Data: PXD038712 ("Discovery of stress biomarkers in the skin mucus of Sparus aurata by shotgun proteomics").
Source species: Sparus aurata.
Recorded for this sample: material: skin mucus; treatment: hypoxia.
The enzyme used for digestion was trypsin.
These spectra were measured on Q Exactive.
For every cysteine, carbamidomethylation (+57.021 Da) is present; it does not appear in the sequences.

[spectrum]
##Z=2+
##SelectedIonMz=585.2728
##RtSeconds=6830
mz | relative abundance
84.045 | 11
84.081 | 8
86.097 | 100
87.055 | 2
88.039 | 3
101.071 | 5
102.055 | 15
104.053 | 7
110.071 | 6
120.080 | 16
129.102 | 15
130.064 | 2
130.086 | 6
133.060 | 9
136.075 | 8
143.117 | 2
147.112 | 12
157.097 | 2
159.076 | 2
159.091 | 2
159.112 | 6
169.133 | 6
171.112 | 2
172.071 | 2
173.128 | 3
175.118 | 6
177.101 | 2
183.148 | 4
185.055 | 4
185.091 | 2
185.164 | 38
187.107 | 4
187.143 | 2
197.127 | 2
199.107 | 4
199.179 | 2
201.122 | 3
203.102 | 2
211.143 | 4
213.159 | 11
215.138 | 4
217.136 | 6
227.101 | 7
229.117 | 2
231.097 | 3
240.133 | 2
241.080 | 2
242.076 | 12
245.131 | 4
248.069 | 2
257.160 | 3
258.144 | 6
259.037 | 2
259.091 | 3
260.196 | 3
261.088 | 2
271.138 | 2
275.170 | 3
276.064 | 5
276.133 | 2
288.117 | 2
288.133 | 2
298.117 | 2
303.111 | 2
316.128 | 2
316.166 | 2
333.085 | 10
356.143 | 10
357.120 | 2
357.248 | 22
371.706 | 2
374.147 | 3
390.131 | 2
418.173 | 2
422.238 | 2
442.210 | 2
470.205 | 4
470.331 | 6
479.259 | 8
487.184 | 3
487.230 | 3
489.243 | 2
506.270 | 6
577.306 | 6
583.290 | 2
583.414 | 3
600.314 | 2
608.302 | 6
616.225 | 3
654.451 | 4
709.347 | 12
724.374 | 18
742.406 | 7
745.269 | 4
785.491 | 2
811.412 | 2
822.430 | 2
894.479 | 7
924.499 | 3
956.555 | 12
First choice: DCGIFAPFSR
Conf.: 99%
Other contenders: none in contention
PTMs: only the fixed ones | Molecular formula: C52H76N14O15S | Theoretical neutral mass: 1168.5335 Da | Bonds covered: 6 of 9 | Protein: Ubiquitin carboxyl-terminal hydrolase CYLD (cyldl, A0A671XIW4)
Annotation: {"L/I immonium": 86.10, "a1": 88.04, "F immonium": 120.08, "y1": 175.12, "a2": 248.07, "b2": 276.06, "internal FAP": 316.17, "b3": 333.09, "y4-NH3": 489.24, "y4": 506.27, "y5": 577.31, "y6": 724.37, "y8": 894.48}
Likely interfering peptide: LVGNMALLPLK, charge 2, m/z 584.86; its peaks: y1 147.11, b2 213.16, y2 260.20, y3 357.25, y4 470.33, y5 583.41, y6 654.45, y7 785.49, y9 956.56